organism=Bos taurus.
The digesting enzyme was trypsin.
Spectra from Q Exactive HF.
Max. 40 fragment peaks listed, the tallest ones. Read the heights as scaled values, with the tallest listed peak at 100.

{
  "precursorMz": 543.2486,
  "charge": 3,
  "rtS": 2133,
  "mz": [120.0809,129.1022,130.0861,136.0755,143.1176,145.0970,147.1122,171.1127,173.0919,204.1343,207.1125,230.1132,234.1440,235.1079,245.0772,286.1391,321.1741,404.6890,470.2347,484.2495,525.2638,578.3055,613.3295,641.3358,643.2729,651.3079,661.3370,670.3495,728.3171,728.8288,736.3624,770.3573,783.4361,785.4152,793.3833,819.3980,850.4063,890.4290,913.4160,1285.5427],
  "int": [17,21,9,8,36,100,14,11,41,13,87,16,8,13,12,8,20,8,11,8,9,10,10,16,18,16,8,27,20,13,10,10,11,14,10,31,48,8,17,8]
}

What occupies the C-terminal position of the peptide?
K, that is, lysine.

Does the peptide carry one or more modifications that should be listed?
Yes. What should be reported: methylation on E8.

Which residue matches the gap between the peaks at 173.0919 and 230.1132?
The step is 57.0213; glycine (G) has residue mass 57.0215 and matches it.

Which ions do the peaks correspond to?
147.1122 y1 | 204.1343 y2 | 470.2347 y4 | 770.3573 y6 | 913.4160 y7 | 1285.5427 y10 | 643.2729 y10++ | 173.0919 b2 | 230.1132 b3 | 129.1022 y1-H2O | 130.0861 y1-NH3 | 145.0970 a2 | 286.1391 GID internal

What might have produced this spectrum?
TAGIDEQE(me)NWHEGK (0.85)